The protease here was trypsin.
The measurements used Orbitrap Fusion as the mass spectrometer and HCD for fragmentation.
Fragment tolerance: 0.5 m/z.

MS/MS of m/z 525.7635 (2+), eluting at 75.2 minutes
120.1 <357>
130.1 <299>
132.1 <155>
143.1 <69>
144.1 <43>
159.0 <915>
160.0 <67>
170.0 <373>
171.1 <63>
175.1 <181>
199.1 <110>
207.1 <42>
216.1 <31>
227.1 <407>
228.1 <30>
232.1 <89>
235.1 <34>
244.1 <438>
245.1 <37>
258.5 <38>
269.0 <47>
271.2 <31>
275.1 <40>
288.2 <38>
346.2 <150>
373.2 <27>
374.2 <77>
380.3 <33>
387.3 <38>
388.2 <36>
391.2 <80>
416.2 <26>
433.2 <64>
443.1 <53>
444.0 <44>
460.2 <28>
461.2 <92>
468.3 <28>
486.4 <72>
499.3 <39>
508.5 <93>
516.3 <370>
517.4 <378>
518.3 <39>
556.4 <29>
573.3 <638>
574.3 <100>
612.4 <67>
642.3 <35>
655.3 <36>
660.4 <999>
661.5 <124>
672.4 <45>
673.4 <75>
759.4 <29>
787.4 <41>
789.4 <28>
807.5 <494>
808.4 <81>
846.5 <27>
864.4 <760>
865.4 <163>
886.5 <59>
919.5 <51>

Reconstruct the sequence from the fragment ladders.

Given a precursor m/z of 525.7635 and a charge of 2+, the neutral mass equals 1049.512 Da.

With water plus a proton (19.018) as the starting point, the y ladder from the C-terminus reads:
y1 175.1: +156.1 = R
y2 288.2: +113.1 = L/I
y4 516.3: +228.1 = a gap (could be D + L/I, or E + V, or M + P, or N + N, in either order)
y5 573.3: +57.0 = G
y6 660.4: +87.1 = S
y7 807.5: +147.1 = F
y8 864.4: +56.9 = G
From the last y ion to the whole peptide (MH+): 186.1 = W

The b-ion series, read from the N-terminus, with a start of 1.007 (one proton):
b2 244.1: +243.1 = a gap (could be D + K/Q, or E + N, or G + W, or R + S, in either order)
b3 391.2: +147.1 = F

That gives WGFSG<gap 228.1>LR; these steps do not settle the rest. L is written for L/I.

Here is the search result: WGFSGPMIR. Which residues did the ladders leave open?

The gap of 228.1 is PM, calculated 228.093.
Whole peptide: calculated 1049.512 Da, measured 1049.512.

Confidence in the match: almost certain, 99%
Annotation: 660.4 is y6, 864.4 is y8, 573.3 is y5, 807.5 is y7, 244.1 is b2, 516.3 is y4, 120.1 is immonium F, 175.1 is y1, 865.4 is y8 iso1, 661.5 is y6 iso1, 574.3 is y5 iso1, 461.2 is b4-17, 808.4 is y7 iso1, 391.2 is b3, 499.3 is y4-17, 288.2 is y2, 642.3 is y6-18, 271.2 is y2-17, 216.1 is a2, 556.4 is y5-17, 460.2 is b4-18, 789.4 is y7-18, 846.5 is y8-18, 373.2 is b3-18